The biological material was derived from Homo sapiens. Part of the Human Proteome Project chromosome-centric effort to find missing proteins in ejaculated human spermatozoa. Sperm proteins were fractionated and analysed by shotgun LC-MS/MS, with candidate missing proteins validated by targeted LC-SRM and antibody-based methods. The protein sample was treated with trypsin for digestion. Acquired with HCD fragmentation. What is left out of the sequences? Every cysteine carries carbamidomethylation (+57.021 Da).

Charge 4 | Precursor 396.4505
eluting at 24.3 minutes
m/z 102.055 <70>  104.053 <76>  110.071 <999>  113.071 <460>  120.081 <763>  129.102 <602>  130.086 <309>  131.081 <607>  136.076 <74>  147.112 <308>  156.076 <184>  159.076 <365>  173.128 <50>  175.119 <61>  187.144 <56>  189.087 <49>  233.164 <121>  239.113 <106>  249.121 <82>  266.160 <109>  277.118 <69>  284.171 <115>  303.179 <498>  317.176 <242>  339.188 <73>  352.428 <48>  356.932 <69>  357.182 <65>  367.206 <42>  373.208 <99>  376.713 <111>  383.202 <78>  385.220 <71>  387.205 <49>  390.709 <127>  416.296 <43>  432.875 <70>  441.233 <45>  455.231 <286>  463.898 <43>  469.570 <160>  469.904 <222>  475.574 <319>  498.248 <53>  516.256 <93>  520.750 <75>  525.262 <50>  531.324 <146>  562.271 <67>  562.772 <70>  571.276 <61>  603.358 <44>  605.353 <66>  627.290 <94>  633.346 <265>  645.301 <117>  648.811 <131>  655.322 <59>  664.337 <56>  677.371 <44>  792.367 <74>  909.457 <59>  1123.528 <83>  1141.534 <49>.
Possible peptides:
  GTPERLHFEMTHK	99%
Elemental formula: C69H107N21O20S
Monoisotopic mass: 1581.7722 Da
Mass error: +0.4 ppm
Backbone bonds with an ion: 8 of 12
Protein match: A-kinase anchor protein 3 (AKAP3, O75969)
Residues: 92-104
Neutral mass: 1581.773 Da
Order taken from the database: G1-T2, E4-H7
Ions assigned: 110.071 imm(H), 120.081 imm(F), 131.081 a(2), 129.102 y(1)-H2O, 159.076 b(2), 475.574 y(11)(3+), 130.086 y(1)-NH3, 147.112 y(1), 633.346 int(PERLH), 645.301 y(5), 284.171 y(2), 266.160 y(2)-H2O, 239.113 int(TH), 627.290 y(5)-H2O, 516.256 y(4), 249.121 int(FE-CO), 383.202 int(PER), 104.053 imm(M), 792.367 y(6), 385.220 y(3), 102.055 imm(E), 277.118 int(FE), 356.932 y(11)(4+), 357.182 y(11)(4+)+i, 655.322 y(10)-H2O(2+), 664.337 y(10)(2+), 498.248 y(4)-H2O, 525.262 b(9)-H2O(2+), 387.205 b(7)-H2O(2+), 367.206 y(3)-H2O